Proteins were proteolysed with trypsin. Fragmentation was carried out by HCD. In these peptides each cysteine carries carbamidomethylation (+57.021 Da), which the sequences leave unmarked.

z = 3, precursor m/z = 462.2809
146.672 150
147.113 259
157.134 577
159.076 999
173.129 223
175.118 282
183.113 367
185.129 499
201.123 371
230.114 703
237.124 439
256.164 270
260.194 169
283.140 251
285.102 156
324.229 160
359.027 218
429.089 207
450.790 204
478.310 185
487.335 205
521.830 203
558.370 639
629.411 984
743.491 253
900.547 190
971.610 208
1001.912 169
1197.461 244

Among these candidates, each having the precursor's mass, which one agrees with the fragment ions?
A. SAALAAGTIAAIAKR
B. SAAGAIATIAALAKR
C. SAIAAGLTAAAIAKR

A, peptide SAALAAGTIAAIAKR. b and y ions matched to peaks: 10 for A, 6 for B and 7 for C.

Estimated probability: 0.99
Fragment annotation: 159.076 = b2 | 629.411 = y6 | 230.114 = b3 | 558.370 = y5 | 157.134 = int(AL-CO) | 185.129 = int(AL) | 175.118 = y1 | 256.164 = int(AAL) | 971.610 = y10 | 487.335 = y4 | 450.790 = y9²⁺ | 521.830 = y11²⁺ | 900.547 = y9